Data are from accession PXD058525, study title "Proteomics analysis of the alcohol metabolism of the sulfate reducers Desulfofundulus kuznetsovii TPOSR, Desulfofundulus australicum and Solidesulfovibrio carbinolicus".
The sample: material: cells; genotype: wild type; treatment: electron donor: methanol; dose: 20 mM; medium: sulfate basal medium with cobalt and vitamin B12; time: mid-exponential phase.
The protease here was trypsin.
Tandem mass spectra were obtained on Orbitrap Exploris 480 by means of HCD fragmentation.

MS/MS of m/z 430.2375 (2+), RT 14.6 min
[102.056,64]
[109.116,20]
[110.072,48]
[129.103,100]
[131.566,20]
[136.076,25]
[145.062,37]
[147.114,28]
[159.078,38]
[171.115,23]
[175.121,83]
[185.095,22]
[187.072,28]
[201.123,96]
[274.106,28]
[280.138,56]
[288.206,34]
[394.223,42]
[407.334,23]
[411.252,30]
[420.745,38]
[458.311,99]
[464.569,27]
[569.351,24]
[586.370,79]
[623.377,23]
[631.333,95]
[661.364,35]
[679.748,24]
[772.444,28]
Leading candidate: SGEQGILR (confidence 99%)
Formula: C35H62N12O13 | Cleavages seen: 6 of 7 | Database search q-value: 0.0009 | Residues whose order the peaks leave open: G5-I6
Assigned peaks: 102.056 (immonium E), 145.062 (b2), 175.121 (y1), 274.106 (b3), 288.206 (y2), 458.311 (y4), 569.351 (y5-NH3), 586.370 (y5), 772.444 (y7)